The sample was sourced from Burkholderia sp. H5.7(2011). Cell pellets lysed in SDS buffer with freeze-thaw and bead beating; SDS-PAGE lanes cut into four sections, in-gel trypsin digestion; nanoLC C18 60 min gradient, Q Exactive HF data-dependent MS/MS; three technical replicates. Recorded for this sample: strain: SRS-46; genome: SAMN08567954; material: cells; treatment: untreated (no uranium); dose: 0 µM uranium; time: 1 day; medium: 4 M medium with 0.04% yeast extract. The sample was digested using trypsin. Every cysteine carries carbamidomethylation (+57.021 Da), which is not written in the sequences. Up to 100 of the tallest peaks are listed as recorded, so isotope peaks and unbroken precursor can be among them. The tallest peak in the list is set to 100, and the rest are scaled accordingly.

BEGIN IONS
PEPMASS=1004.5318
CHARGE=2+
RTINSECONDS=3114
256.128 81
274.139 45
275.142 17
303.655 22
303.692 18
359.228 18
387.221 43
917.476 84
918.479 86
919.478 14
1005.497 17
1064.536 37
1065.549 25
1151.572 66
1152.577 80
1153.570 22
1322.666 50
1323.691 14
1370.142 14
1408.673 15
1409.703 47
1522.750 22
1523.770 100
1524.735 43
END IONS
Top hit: TTALVNSGLSFPLAEQFGR - very likely, 90%
Modified residues: none | Molecular formula: C90H142N24O28 | Precursor error: +3.2 ppm | Bonds covered: 6 of 18 | Neutral mass: 2007.049 Da | Residues the ladder does not order: T1-A3, N6-L9, P12-R19
Ion assignments:
  256.128 b(3)-H2O
  274.139 b(3)
  275.142 b(3) iso1
  359.228 a(4)
  387.221 b(4)
  917.476 y(8)
  918.479 y(8) iso1
  919.478 y(8) iso2
  1064.536 y(9)
  1151.572 y(10)
  1152.577 y(10) iso1
  1522.750 y(14)